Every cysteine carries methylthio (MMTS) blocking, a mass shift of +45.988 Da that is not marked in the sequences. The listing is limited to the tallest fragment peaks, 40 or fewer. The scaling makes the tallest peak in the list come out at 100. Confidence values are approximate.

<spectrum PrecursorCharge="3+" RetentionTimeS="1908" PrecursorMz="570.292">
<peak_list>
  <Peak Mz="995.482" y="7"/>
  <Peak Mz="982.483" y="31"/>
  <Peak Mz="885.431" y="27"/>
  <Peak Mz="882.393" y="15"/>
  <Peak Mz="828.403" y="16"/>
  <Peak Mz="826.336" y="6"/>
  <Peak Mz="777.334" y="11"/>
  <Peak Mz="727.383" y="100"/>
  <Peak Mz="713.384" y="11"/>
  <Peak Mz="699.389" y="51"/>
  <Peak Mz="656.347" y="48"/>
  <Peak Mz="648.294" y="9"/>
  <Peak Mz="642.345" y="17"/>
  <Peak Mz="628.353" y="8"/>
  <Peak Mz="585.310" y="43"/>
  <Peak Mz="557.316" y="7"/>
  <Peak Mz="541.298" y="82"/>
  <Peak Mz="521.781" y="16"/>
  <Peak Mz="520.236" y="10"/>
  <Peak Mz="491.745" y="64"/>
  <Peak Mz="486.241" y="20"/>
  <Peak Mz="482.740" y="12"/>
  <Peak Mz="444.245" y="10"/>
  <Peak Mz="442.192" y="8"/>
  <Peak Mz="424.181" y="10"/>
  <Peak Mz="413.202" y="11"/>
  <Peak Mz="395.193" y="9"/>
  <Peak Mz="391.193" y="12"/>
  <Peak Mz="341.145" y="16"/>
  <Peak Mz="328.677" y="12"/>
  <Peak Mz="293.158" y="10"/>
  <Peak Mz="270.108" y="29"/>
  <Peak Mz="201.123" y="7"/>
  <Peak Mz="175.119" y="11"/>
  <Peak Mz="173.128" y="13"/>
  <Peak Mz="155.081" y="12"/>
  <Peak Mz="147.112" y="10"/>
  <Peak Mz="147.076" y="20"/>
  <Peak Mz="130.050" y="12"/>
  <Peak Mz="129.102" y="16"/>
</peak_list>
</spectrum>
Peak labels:
mz,ion
129.102,y1-H2O
147.112,y1
155.081,int. PG
270.108,int. PGD
293.158,b5^2+
328.677,b6^2+
341.145,int. APGD
395.193,int. PPAE
442.192,int. PGDAT
444.245,y4
482.740,y10-H2O^2+
486.241,b4
491.745,y10^2+
541.298,y5
557.316,a5
585.310,b5
628.353,a6
642.345,y6
656.347,b6
699.389,a7
713.384,y7
727.383,b7
828.403,y8
885.431,y9
982.483,y10
Proposed peptide: RQSNVAAPGDATPPAEK (99%)
PTMs: none
Elemental formula: C71H117N23O26
Monoisotopic mass: 1707.8540 Da
Explained intensity: 80%
Bonds covered: 11 of 16
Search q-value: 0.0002
Protein: Serine/threonine-protein phosphatase 1 regulatory subunit 10 (PPP1R10, Q96QC0)
Location: 245-261
Organism: Homo sapiens
Observed mass: 1707.854 Da
Order taken from the database: R1-N4, P14-E16

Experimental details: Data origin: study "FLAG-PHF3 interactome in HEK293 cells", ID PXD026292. The specimen is from Homo sapiens. Digestion of the proteins employed trypsin. For these measurements the instrument was Q Exactive and fragmentation was done by HCD.